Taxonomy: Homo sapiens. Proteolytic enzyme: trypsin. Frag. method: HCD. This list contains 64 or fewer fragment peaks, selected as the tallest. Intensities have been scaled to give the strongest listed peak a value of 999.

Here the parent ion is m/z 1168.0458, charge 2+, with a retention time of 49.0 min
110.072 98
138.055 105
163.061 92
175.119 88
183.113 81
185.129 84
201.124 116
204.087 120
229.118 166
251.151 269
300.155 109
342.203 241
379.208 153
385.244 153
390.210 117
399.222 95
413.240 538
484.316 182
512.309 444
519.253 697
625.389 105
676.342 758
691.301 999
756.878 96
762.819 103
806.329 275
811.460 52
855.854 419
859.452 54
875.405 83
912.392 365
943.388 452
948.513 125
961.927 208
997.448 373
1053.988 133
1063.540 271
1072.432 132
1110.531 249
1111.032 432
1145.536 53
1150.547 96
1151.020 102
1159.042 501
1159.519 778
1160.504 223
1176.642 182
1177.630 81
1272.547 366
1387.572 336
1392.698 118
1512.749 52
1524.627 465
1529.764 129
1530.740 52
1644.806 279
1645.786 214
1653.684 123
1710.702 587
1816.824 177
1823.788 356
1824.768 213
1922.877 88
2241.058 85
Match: N[+0.9840]LIAVLGEHDLSEHDGDEQSR, probability 99%
Chemical formula: C96H151N29O39
Mass error: +2.0 ppm
Cleavages seen: 17 of 20
Observed mass: 2334.077 Da
Ions assigned: 110.07 = imm H, 175.12 = y1, 185.13 = internal IA, 201.12 = a2, 229.12 = b2, 300.16 = internal LGE, 342.20 = b3, 385.24 = a4, 390.21 = y3, 399.22 = internal VLGE, 413.24 = b4, 484.32 = a5, 512.31 = b5, 519.25 = y4, 625.39 = b6, 691.30 = y6, 756.88 = b14-NH3++, 762.82 = y13++, 806.33 = y7, 811.46 = b8, 855.85 = y15++, 912.39 = y16++, 943.39 = y8, 948.51 = b9, 961.93 = y17++, 997.45 = y18++, 1053.99 = y19++, 1063.54 = b10, 1072.43 = y9, 1110.53 = y20++, 1111.03 = y20++ M+1, 1159.04 = precursor-H2O++, 1272.55 = y11, 1387.57 = y12, 1392.70 = b13, 1524.63 = y13, 1529.76 = b14, 1653.68 = y14, 1710.70 = y15, 1816.82 = b17, 1823.79 = y16